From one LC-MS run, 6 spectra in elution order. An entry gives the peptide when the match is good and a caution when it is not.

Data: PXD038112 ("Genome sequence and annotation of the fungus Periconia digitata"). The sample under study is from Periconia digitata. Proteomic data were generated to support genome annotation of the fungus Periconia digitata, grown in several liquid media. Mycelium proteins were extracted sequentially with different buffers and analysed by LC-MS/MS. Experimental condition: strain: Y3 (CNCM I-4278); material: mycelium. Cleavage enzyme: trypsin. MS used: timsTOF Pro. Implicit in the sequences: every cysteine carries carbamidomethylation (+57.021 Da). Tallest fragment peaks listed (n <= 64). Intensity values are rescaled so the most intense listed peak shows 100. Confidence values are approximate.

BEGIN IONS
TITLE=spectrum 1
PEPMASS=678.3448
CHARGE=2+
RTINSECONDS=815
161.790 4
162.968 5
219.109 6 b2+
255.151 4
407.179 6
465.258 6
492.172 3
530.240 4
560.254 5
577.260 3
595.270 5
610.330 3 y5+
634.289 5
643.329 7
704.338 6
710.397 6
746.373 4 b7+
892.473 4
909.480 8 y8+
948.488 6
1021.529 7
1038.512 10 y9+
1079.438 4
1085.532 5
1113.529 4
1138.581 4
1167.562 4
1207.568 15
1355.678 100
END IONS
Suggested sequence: AFVEAEVQHTPK
Estimated probability: 75%

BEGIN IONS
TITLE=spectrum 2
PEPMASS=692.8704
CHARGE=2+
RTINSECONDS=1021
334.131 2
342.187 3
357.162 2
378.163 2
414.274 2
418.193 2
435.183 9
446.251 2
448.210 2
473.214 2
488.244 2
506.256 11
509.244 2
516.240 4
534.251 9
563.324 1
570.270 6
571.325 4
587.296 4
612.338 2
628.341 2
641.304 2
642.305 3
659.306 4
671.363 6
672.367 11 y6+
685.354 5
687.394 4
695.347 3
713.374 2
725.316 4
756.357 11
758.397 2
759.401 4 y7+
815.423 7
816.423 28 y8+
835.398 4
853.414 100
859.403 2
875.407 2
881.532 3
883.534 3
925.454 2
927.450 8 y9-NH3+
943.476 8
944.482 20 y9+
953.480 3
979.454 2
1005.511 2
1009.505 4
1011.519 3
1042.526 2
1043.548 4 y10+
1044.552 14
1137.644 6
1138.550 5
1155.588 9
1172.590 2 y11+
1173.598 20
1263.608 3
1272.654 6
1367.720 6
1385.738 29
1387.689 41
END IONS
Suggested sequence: IVEVQGSPQ(deam)GIEK
Estimated probability: 55%

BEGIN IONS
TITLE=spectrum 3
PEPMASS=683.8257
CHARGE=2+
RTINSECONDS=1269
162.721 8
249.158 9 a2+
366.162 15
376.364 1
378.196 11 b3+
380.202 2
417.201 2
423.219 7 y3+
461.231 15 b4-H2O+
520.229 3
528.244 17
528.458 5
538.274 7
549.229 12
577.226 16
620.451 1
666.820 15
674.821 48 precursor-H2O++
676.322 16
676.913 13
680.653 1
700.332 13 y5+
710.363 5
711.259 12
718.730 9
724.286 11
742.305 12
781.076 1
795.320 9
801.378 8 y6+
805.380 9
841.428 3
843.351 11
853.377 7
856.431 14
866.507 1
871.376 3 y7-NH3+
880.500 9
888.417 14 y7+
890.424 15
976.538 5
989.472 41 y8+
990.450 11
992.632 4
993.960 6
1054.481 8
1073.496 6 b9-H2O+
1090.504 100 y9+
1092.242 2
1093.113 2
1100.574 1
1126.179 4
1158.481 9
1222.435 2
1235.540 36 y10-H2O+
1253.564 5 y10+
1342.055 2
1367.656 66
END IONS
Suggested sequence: LYTTSTYNFEK
Estimated probability: 99%

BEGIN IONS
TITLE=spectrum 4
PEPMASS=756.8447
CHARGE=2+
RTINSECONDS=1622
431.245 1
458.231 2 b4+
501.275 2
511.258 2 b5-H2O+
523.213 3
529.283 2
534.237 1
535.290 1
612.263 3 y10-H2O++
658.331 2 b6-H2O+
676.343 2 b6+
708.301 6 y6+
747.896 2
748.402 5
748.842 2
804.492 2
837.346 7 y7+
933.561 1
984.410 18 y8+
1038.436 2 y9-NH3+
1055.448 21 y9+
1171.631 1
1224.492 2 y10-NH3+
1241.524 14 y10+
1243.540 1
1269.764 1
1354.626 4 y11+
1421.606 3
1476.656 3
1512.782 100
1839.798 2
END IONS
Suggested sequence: GTLWAFENAETHH
Estimated probability: 99%

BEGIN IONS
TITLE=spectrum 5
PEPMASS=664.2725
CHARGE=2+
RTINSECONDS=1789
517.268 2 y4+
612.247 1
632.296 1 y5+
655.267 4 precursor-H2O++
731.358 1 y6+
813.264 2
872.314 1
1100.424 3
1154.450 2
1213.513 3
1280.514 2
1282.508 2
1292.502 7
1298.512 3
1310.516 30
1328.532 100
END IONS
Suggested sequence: DLVESVDNLDR with an iron(III) ion in place of three protons (+52.911 Da); the site is not settled
Estimated probability: 40%

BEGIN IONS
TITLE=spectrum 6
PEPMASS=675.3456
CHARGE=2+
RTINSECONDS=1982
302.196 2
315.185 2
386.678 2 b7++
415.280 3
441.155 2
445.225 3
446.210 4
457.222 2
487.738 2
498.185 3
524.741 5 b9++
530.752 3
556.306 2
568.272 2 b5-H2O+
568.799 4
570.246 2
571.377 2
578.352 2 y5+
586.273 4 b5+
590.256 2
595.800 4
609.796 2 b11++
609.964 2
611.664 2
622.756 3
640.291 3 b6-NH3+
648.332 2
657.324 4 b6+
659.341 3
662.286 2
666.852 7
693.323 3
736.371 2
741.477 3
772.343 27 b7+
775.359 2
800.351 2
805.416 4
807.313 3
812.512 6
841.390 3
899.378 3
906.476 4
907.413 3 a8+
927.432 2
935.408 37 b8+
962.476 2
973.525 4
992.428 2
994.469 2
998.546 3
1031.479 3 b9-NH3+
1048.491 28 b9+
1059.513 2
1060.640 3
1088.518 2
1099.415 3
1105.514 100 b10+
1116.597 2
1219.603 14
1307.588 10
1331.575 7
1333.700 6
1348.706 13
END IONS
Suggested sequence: KQEAEADYIGLL
Estimated probability: 99%